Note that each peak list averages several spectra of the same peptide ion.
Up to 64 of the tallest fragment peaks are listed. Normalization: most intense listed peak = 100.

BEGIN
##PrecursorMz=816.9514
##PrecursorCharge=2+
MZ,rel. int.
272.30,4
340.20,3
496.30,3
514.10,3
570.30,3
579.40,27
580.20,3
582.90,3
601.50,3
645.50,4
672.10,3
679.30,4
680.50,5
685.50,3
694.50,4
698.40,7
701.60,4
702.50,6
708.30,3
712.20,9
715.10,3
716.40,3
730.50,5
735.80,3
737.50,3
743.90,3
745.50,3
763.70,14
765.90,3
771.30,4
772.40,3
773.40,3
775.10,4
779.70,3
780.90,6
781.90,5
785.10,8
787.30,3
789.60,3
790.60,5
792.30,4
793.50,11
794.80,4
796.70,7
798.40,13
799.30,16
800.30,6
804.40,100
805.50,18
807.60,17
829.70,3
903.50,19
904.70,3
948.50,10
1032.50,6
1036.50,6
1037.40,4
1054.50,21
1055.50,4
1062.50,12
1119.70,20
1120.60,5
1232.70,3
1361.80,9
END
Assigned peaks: b5-H2O+ = 496.30, y5+ = 579.40, b6+ = 601.50, b7-H2O+ = 712.20, b7+ = 730.50, y7+ = 804.40, y7+ M+1 = 805.50, precursor-H2O++ = 807.60, y8+ = 903.50, y9+ = 1032.50, b10-H2O+ = 1036.50, b10+ = 1054.50, b10+ M+1 = 1055.50, y10+ = 1119.70, y10+ M+1 = 1120.60, y11+ = 1232.70, y12+ or b13+ = 1361.80
Putative peptide: LGTEISEVPQPPIPR
Conf.: 99%
Mods: none | Formula: C73H121N19O23 | Calculated monoisotopic mass: 1631.8883 Da | Intensity explained: 54% | Order not fixed by the main ion series: L1-E4, P9-Q10, P11-R15

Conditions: Organism(s): Schizosaccharomyces pombe. Peptide fragmentation: CID. Fragments were measured at unit resolution, so match them within 0.5 m/z.